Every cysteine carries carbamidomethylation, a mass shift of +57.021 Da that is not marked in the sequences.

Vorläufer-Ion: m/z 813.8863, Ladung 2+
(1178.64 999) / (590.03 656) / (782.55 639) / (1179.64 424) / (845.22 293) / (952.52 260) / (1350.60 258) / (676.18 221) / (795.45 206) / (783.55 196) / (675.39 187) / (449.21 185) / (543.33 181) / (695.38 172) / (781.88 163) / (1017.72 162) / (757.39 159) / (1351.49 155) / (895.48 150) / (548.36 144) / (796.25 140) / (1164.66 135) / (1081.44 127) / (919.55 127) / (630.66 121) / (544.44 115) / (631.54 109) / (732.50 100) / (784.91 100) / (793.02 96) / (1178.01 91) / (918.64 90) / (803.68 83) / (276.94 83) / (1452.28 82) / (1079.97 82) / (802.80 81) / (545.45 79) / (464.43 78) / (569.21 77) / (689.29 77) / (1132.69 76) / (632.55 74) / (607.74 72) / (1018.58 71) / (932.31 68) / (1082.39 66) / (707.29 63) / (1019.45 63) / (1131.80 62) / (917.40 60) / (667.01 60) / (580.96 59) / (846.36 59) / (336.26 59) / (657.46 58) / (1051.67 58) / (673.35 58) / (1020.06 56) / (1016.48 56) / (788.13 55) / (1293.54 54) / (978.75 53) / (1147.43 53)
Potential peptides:
1) LYGDPEGLSFCNVR - high, 99%
Molecular formula: C71H107N19O23S | Monoisotopic mass: 1625.7508 Da
Marked peaks:
mz,ion
548.36,y4
695.38,y5
782.55,y6
895.48,y7
952.52,y8
1081.44,y9
1178.64,y10
590.03,y10(2+)
1293.54,y11
1350.60,y12
676.18,y12(2+)
757.39,y13(2+)
449.21,b4
675.39,b6
732.50,b7
580.96,y10-H2O(2+)
667.01,y12-H2O(2+)
657.46,b6-H2O
783.55,y6 isotope
1082.39,y9 isotope
1179.64,y10 isotope
1351.49,y12 isotope

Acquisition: Conditions of this sample: organism: Thraustochytrium sp; strain: ATCC 26185; material: cells; treatment: NaCl 0 g/L. Proteins were subjected to digestion with trypsin. MS/MS fragmentation: CID. MS2 resolution: low (0.5 m/z tolerance).